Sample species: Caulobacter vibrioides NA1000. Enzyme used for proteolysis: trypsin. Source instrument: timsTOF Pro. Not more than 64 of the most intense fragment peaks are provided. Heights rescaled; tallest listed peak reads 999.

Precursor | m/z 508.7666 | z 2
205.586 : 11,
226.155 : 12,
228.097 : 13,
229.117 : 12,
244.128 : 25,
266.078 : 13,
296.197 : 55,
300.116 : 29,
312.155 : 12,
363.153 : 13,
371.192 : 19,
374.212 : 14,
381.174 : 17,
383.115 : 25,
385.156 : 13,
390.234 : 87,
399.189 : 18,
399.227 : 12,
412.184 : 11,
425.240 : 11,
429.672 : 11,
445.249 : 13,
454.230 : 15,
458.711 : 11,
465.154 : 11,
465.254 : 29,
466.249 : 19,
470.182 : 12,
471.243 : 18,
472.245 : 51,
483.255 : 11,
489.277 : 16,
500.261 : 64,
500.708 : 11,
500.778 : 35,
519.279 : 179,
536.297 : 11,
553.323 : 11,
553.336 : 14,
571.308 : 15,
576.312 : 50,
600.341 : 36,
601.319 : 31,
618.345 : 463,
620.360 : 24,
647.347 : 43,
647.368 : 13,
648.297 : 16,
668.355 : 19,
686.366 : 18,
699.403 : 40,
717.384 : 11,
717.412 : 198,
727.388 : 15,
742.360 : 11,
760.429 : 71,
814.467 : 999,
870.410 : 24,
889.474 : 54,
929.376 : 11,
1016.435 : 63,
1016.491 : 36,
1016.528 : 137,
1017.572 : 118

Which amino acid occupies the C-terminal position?
That is lysine (K).

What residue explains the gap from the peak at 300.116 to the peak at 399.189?
Observed difference: 99.073. Matching residue: valine (V). Residue mass: 99.068.

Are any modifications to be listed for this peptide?
No, none.

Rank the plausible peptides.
{"SDPVVEKDK": "firm"}

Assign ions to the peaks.
229.117 (internal VE) | 244.128 (y2-18) | 296.197 (internal PVV) | 300.116 (b3) | 312.155 (internal DPV) | 371.192 (a4) | 381.174 (b4-18) | 390.234 (y3) | 399.189 (b4) | 399.227 (y7-17(2+)) | 425.240 (internal PVVE) | 465.254 (y8(2+)) | 500.261 (p-17(2+)) | 519.279 (y4) | 553.336 (internal PVVEK) | 600.341 (y5-18) | 601.319 (y5-17) | 618.345 (y5) | 699.403 (y6-18) | 717.412 (y6) | 814.467 (y7) | 870.410 (b8) | 1016.528 (p)

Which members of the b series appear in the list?
b3, b4 and b8.

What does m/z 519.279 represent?
Ion: y4. m/z: 519.279. Corresponds to the last 4 residues (EKDK), charge 1+.